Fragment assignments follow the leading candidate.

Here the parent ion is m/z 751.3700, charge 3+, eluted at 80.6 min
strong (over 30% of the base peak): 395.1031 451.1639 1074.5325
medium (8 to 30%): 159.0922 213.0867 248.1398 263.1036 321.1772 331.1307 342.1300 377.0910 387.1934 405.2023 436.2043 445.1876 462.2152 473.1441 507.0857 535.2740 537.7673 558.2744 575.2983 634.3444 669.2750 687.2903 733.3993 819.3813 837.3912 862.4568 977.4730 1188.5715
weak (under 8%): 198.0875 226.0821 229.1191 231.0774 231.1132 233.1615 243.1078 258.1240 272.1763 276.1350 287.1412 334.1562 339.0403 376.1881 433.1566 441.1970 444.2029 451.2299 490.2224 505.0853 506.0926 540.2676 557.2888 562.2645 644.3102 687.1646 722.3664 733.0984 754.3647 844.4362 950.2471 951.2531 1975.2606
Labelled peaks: y3 +SSK = 321.1772; y4 +N(+0.98) = 436.2043; y5 +V = 535.2740; y6 +V = 634.3444; y7 +V = 733.3993; y8 +E = 862.4568; y9 +D = 977.4730; y10 +P = 1074.5325; y10(2+) = 537.7673; y11 +N = 1188.5715; b2 +QF = 276.1350; b3 +W = 462.2152; b4 +I = 575.2983; b5 +F = 722.3664; b6 +D = 837.3912; y8-H2O = 844.4362; b2-H2O = 258.1240; b3-H2O = 444.2029; b3-NH3 = 445.1876; b4-H2O = 557.2888; b4-NH3 = 558.2744; b6-H2O = 819.3813; a2 = 248.1398; internal-PD = 213.0867; internal-EV = 229.1191; internal-QN = 243.1078; internal-FD = 263.1036; internal-FW = 334.1562; internal-PDE = 342.1300; internal-IFD = 376.1881; internal-PDEV = 441.1970; internal-PDEVV = 540.2676; internal-WIFD = 562.2645; Imm-W = 159.0922
Proposed peptides: {"QFWIFDVQNPDEVVVN(+0.98)SSK": "high, 99%"}
Precursor error: +3.8 ppm
Backbone bonds with an ion: 14 of 18
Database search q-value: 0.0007

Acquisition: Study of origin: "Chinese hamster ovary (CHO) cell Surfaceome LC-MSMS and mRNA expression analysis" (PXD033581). The sample comes from Cricetulus griseus. The sample: strain: CHO cells; material: cells; extract: cell surface capture N-glycopeptides (biotin hydrazide, streptavidin, PNGaseF release). The protease here was trypsin. The instrument was Q Exactive HF-X.